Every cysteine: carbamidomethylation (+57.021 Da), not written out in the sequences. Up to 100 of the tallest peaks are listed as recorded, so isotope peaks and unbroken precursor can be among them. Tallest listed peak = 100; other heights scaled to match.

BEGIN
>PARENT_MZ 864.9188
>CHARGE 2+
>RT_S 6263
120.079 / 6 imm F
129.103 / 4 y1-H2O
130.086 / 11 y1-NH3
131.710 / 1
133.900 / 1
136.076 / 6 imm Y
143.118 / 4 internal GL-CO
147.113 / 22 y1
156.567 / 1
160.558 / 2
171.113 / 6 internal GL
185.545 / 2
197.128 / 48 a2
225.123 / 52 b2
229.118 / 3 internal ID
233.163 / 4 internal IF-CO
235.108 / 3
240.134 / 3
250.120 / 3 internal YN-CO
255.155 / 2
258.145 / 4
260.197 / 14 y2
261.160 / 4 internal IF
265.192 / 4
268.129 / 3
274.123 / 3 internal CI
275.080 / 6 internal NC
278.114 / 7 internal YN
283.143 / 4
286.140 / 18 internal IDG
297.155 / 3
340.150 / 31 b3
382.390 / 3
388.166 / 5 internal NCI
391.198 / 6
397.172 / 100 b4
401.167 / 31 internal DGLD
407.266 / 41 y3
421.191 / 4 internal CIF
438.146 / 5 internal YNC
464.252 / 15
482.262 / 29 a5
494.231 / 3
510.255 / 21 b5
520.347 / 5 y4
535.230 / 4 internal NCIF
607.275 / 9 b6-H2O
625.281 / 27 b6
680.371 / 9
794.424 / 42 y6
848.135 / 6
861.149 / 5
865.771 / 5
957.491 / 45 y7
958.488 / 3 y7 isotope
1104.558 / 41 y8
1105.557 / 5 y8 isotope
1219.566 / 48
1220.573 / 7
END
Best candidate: (pyro)-QIDGLDFYNCIFLK
Reliability: 0.99
Mods: cyclisation to pyroglutamate on the N-terminus; Elemental formula: C81H117N17O23S; Calculated mass: 1727.8229 Da; Error: +0.1 ppm; Matched intensity: 83%; Source protein: Protein kinase, putative (PF3D7_0321400, C0H482); Precursor neutral mass: 1727.823 Da; Residues whose order the peaks leave open: Q1-I2, N9-C10

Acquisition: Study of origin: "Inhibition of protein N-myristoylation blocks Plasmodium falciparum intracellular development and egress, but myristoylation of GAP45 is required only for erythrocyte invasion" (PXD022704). Source organism: Plasmodium falciparum 3D7. The digestion used trypsin. MS instrument: Q Exactive.